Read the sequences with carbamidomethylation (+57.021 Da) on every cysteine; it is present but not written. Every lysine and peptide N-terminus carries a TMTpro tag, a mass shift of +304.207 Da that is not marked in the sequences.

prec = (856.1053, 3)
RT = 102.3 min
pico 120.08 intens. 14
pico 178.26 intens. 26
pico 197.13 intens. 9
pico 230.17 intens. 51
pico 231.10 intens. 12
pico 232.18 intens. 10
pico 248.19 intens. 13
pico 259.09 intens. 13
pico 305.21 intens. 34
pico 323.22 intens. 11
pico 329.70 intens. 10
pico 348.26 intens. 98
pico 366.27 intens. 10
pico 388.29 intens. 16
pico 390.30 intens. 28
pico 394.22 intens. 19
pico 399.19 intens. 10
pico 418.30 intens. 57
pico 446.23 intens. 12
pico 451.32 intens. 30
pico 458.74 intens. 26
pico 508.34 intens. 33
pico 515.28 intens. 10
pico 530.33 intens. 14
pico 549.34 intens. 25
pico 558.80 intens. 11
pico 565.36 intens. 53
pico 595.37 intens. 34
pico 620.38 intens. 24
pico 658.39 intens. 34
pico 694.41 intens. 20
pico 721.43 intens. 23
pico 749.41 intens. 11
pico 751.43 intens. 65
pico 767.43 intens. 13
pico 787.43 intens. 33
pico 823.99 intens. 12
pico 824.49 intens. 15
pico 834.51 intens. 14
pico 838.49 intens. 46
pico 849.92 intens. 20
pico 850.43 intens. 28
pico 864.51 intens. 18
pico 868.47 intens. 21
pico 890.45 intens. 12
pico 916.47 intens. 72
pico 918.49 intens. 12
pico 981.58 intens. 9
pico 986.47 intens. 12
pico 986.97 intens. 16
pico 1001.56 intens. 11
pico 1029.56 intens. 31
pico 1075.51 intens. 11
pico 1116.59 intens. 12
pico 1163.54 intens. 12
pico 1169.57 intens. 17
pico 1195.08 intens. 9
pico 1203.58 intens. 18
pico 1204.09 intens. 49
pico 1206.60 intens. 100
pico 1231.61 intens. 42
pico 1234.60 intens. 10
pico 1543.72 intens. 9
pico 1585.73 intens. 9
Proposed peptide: LMATLFSTYASADTGDSGK + a sodium ion in place of a proton (+21.982 Da) (site open)
Posterior probability: 0.90
Protein: Myosin-6 (Myh6, Q02566) | Protein positions: 617-635 | Species: Mus musculus
Fragment ions:
451.32,y1
508.34,y2
595.37,y3
767.43,y5
868.47,y6
1163.54,y9
1585.73,y13
418.30,b1
549.34,b2
620.38,b3
721.43,b4
834.51,b5
981.58,b6
749.41,y5-H2O
390.30,a1
850.43,prec-NH3^3
120.08,imm(F)
305.21,tag ion

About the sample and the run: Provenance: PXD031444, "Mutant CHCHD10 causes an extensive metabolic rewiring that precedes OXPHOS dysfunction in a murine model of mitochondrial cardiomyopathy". In terms of species, the sample is from Mus musculus. Sample details: material: heart. Proteins were cut into peptides with trypsin. Spectra were acquired by HCD fragmentation; the instrument was Orbitrap Fusion Lumos.